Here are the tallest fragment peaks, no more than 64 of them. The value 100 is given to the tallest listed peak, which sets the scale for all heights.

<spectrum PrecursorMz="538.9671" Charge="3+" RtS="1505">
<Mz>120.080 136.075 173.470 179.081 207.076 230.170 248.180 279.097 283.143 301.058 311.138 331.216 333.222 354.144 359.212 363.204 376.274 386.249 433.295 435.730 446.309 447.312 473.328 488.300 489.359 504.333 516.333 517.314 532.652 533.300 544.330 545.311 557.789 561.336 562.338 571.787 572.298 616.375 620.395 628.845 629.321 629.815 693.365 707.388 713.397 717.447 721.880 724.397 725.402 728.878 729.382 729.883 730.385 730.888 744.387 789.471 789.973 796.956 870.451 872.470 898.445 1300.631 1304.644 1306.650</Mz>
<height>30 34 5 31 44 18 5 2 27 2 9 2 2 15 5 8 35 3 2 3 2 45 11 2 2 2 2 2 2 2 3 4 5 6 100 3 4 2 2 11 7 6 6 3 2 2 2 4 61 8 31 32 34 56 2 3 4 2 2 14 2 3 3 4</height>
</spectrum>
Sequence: not identified
Measured neutral mass: 1613.879 Da

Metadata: The origin of the sample is Thermochaetoides thermophila. Protease used: trypsin. Peptides were fragmented with HCD and the spectra were recorded on Q Exactive Plus.